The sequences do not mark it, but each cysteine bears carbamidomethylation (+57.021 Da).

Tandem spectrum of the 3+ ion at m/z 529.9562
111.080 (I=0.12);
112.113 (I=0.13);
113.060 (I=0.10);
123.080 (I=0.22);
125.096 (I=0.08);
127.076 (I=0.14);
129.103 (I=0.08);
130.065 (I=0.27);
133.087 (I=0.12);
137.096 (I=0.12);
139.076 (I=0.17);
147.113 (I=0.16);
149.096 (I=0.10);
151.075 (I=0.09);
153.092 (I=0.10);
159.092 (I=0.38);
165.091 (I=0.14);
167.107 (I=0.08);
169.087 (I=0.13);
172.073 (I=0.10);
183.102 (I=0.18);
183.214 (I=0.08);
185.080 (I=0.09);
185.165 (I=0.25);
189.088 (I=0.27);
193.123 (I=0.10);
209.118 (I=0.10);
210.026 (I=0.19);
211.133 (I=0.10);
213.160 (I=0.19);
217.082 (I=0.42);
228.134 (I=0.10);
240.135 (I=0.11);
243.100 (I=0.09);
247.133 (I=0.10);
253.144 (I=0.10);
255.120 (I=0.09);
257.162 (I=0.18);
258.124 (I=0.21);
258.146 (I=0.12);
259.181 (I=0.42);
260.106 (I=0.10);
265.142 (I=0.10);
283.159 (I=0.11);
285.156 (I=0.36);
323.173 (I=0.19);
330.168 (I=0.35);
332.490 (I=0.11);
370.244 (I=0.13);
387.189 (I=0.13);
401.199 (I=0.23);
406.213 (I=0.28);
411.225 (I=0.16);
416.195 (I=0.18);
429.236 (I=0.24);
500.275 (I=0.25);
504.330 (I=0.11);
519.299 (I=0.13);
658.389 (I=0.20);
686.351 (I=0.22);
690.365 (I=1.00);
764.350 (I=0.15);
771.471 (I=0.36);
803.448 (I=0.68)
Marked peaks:
* 129.103 = y1-H2O
* 147.113 = y1
* 159.092 = immonium W
* 189.088 = a2
* 217.082 = b2
* 257.162 = y2-H2O
* 258.146 = y2-NH3
* 285.156 = LGN internal
* 330.168 = b3
* 406.213 = y3
* 411.225 = b4-H2O
* 416.195 = GNLM internal
* 429.236 = b4
* 500.275 = b5
* 519.299 = y4
* 686.351 = b6
* 690.365 = y6
* 803.448 = y7
Peptide call: SEIVAWVLGNLMQK
Confidence: secure, 99%
Elemental formula: C72H118N18O20S
Share of listed intensity explained: 45%
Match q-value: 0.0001
From protein: OBG-type G domain-containing protein (FUG_LOCUS179098, A0A4E9DSS6)
Measured neutral mass: 1586.847 Da
Stretches of unproven order: S1-E2, G9-N10, M12-Q13

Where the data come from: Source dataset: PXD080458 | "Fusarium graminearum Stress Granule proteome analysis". The specimen is from Fusarium graminearum. Conditions of this sample: extract: stress granule-enriched fraction. Enzyme used for proteolysis: trypsin. Mass spectrometer: Q Exactive.